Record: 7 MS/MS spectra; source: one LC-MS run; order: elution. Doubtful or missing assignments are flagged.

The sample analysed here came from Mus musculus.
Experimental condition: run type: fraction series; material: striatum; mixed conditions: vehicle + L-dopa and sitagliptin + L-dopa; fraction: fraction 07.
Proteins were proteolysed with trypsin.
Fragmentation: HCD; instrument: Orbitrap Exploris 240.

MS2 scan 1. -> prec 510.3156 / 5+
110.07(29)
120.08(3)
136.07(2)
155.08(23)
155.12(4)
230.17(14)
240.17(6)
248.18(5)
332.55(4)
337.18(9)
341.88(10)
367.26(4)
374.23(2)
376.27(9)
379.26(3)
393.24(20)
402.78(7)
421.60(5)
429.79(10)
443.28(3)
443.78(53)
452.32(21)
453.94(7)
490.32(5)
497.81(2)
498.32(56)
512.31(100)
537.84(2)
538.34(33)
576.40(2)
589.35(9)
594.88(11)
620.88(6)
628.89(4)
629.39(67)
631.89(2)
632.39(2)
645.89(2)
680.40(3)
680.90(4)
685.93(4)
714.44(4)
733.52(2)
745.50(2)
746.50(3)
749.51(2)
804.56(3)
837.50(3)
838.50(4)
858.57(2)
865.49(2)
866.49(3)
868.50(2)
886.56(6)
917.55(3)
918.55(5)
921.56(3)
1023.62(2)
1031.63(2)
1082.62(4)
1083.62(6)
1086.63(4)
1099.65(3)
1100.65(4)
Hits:
1) [TMT6plex]-IK[TMT6plex]GEHPGLS[Dehydrated]IGDVAK[TMT6plex]K[TMT6plex] (0.90)
Ion assignments: 512.31 is b5^2; 629.39 is y8^2; 443.78 is b4^2; 538.34 is y6^2; 110.07 is imm H; 155.08 is internal-PG; 452.32 is y4^2; 393.24 is b7^3; 230.17 is whole tag; 594.88 is y7^2; 341.88 is b5^3; 589.35 is b7^2; 337.18 is internal-PGLS[Dehydrated]; 376.27 is y1; 402.78 is y3^2; 453.94 is b9^3; 886.56 is b4; 620.88 is y8-NH3^2; 685.93 is y9^2; 680.90 is b9^2 13C; 367.26 is y2^2; 714.44 is y10^2; 680.40 is b9^2; 379.26 is b3^2; 804.56 is y3; 374.23 is b6^3; 645.89 is b8^2; 733.52 is y2; 1023.62 is b5; 858.57 is a4

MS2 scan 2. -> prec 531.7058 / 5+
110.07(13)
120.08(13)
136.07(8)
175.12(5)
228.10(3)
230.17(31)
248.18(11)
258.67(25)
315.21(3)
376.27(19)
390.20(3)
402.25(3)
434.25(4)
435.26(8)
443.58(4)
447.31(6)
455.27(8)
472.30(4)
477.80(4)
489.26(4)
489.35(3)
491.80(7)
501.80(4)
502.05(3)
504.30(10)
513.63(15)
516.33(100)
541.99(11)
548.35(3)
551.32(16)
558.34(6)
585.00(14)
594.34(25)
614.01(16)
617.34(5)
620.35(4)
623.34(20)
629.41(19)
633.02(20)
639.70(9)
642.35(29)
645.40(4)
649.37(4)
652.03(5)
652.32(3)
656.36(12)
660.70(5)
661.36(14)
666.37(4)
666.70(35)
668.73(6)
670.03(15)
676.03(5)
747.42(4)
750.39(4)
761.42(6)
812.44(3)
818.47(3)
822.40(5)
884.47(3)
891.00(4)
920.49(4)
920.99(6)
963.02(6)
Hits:
1) [TMT6plex]-C[Carbamidomethyl]VYYRK[TMT6plex]PLLESGTLGT[Dehydrated]K[TMT6plex] (0.90)
Ion assignments: 516.33 is y3; 230.17 is whole tag; 642.35 is b12^3; 594.34 is b10^3; 258.67 is y3^2; 623.34 is b11^3; 629.41 is y4; 376.27 is y1; 551.32 is b9^3; 513.63 is b8^3; 656.36 is b6-NH3^2; 136.07 is imm Y; 761.42 is b8-NH3^2; 963.02 is b12^2; 676.03 is b13^3; 489.26 is b2; 891.00 is b10^2; 443.58 is b6^3; 390.20 is b1; 652.32 is b3; 315.21 is y4^2

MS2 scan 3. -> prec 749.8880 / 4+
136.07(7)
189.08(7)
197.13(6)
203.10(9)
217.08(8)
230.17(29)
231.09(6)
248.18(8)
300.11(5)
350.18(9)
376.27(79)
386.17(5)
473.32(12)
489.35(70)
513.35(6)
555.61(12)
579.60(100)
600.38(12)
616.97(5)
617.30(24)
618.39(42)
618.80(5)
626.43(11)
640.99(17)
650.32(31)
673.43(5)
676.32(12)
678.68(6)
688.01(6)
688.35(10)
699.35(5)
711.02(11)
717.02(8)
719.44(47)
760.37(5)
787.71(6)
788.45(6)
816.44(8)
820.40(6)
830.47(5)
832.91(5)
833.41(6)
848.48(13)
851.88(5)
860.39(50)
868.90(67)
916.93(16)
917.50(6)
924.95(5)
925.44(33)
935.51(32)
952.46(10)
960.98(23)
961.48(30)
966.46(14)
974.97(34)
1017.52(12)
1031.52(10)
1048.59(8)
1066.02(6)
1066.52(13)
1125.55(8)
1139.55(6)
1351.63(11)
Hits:
1) [TMT6plex]-W[Oxidation]RVEYQEDRNDLVISETELK[TMT6plex] (0.70)
2) another sequence or form (0.30)
Ion assignments: 579.60 is b11^3; 376.27 is y1; 489.35 is y2; 868.90 is b11^2; 860.39 is b11-NH3^2; 719.44 is y4; 618.39 is y3; 974.97 is b13^2; 925.44 is b12^2; 935.51 is y6; 650.32 is b13^3; 230.17 is whole tag; 617.30 is b12^3; 916.93 is b12-NH3^2; 966.46 is b13-NH3^2; 848.48 is y5; 1066.52 is b15-NH3^2; 676.32 is b8^2; 600.38 is y3-H2O; 1351.63 is b8; 688.35 is b14^3 13C; 1031.52 is b14^2; 203.10 is internal-ET-CO; 1048.59 is y7; 217.08 is internal-SE; 816.44 is b4; 717.02 is b15^3; 136.07 is imm Y; 189.08 is internal-SE-CO; 231.09 is internal-ET; 1139.55 is b16^2; 1066.02 is b15-H2O^2; 917.50 is y6-H2O; 688.01 is b14^3; 830.47 is y5-H2O; 618.80 is b7^2; 386.17 is internal-DRN

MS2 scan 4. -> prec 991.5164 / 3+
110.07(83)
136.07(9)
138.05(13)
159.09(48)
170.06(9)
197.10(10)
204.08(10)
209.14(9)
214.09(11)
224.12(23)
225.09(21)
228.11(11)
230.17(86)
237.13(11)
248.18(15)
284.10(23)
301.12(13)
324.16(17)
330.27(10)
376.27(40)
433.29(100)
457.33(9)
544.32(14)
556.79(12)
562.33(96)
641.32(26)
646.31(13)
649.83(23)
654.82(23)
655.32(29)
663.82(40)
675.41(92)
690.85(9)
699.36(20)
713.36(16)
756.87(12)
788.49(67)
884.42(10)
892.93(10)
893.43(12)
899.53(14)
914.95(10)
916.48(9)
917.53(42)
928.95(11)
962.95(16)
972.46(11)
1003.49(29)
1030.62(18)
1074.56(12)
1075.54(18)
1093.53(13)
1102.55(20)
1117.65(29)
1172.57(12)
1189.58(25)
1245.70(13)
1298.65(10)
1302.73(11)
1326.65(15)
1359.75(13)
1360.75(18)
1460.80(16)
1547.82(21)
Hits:
1) WNTEDK[TMT6plex]VSHVSTGGGASLELLEGK[TMT6plex] (0.99)
Ion assignments: 433.29 is y2; 562.33 is y3; 675.41 is y4; 230.17 is whole tag; 110.07 is imm H; 788.49 is y5; 159.09 is imm W; 917.53 is y6; 376.27 is y1; 663.82 is b9^2; 655.32 is b9-NH3^2; 1117.65 is y8; 1003.49 is b6; 1189.58 is b8; 284.10 is b2-NH3; 654.82 is b9-H2O^2; 225.09 is internal-SH; 1547.82 is y14; 1102.55 is b7; 1030.62 is y7; 1360.75 is y12 13C; 324.16 is internal-VSH; 713.36 is b10^2; 962.95 is b17-H2O^2; 1460.80 is y13; 1326.65 is b9; 544.32 is y3-H2O; 899.53 is y6-H2O; 1245.70 is y10; 301.12 is b2; 1359.75 is y12; 893.43 is b15^2 13C; 1074.56 is a7; 756.87 is b11^2; 1302.73 is y11; 237.13 is internal-HV; 892.93 is b15^2; 884.42 is b15-NH3^2; 197.10 is internal-SH-CO; 1298.65 is a9; 457.33 is internal-K[TMT6plex]V; 209.14 is internal-HV-CO

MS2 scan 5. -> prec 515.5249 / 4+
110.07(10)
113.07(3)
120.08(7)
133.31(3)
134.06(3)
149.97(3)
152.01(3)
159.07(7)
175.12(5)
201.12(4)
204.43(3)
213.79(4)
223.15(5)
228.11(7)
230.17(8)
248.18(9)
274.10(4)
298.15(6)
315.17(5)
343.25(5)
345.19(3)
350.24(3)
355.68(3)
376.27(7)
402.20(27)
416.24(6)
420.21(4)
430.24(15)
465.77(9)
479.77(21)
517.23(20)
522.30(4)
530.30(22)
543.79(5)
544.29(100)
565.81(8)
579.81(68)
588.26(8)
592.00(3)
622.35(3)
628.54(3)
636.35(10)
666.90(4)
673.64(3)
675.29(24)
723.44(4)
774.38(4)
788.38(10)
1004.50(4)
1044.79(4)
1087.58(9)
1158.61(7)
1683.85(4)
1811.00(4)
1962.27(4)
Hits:
1) [TMT6plex]-DRVTSAVEALLSADSAS[Dehydrated]R (0.85)
2) another sequence or form (0.15)
Ion assignments: 544.29 is b8^2; 579.81 is b9^2; 402.20 is y4; 675.29 is y7; 479.77 is b7^2; 517.23 is y5; 430.24 is b6^2; 636.35 is b10^2; 788.38 is y8; 1087.58 is b8; 230.17 is whole tag; 588.26 is y6; 1158.61 is b9; 159.07 is internal-SA; 298.15 is y3-NH3; 175.12 is y1; 315.17 is y3; 201.12 is internal-VT; 274.10 is internal-SAD; 345.19 is b1

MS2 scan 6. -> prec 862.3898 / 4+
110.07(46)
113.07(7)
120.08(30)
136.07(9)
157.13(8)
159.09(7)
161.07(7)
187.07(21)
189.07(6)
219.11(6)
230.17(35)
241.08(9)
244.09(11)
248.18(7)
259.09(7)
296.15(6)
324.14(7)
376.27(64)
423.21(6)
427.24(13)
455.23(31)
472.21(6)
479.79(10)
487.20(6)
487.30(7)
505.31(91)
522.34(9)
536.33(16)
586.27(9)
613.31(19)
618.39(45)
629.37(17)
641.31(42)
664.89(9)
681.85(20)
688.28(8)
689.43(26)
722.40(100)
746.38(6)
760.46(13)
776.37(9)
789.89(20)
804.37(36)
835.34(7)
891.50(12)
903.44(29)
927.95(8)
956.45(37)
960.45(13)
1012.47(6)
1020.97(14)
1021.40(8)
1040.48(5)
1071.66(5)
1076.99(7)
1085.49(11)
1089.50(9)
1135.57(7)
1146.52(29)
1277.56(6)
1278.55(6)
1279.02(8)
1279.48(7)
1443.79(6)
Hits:
1) AFVHWYVGEGMEEGEFSEAREDMAALEK[TMT6plex] (0.99)
Ion assignments: 505.31 is y2; 376.27 is y1; 110.07 is imm H; 618.39 is y3; 641.31 is b5; 956.45 is y15^2; 804.37 is b6; 230.17 is whole tag; 455.23 is b4; 120.08 is imm F; 1146.52 is b10; 903.44 is b7; 689.43 is y4; 187.07 is internal-GE; 681.85 is y10^2; 789.89 is y12^2; 613.31 is a5; 1020.97 is y16^2; 760.46 is y5; 427.24 is a4; 960.45 is b8; 891.50 is y6; 244.09 is internal-GEG; 1085.49 is y17^2; 241.08 is internal-EE-H2O; 776.37 is a6; 1089.50 is b9; 136.07 is imm Y; 586.27 is internal-VHWY; 927.95 is y14^2; 324.14 is internal-HW; 159.09 is imm W; 259.09 is internal-EE; 1076.99 is y17-NH3^2; 487.30 is y2-H2O; 161.07 is internal-GM-CO; 1135.57 is y8; 219.11 is b2; 1277.56 is b11; 746.38 is y11^2; 296.15 is internal-HW-CO; 189.07 is internal-GM; 487.20 is internal-HWY; 423.21 is internal-VHW; 472.21 is internal-ARED; 1012.47 is y16-NH3^2

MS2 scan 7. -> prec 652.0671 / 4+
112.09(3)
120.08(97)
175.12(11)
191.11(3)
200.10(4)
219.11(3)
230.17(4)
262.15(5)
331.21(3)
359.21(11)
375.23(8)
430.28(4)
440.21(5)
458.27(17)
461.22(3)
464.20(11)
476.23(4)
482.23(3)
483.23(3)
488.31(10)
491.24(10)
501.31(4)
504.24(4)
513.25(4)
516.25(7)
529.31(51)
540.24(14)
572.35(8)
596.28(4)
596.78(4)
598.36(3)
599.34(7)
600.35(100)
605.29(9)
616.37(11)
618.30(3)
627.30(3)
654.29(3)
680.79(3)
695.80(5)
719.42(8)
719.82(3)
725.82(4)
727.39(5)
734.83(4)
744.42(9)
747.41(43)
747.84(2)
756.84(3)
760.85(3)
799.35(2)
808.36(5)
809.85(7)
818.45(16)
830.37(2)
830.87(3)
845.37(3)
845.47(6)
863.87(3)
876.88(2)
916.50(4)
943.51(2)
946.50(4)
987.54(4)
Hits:
1) [TMT6plex]-EVAAFAQFGSDLDAATQQLLSR plus a calcium ion in place of two protons (+37.947 Da), site not determined (0.90)
Ion assignments: 600.35 is b4; 120.08 is imm F; 529.31 is b3; 747.41 is b5; 458.27 is b2; 818.45 is b6; 175.12 is y1; 359.21 is b1; 616.37 is y5; 488.31 is y4; 744.42 is y6; 719.42 is a5; 375.23 is y3; 572.35 is a4; 599.34 is y5-NH3; 845.47 is y7; 262.15 is y2; 727.39 is y6-NH3; 200.10 is internal-AQ; 987.54 is y9; 501.31 is a3; 430.28 is a2; 946.50 is b7; 230.17 is whole tag; 916.50 is y8; 756.84 is y14^2; 830.87 is y15^2 13C; 112.09 is imm R-NH3; 219.11 is internal-AF; 191.11 is internal-AF-CO; 719.82 is y13-NH3^2; 598.36 is y5-H2O; 331.21 is a1; 747.84 is y14-H2O^2; 830.37 is y15^2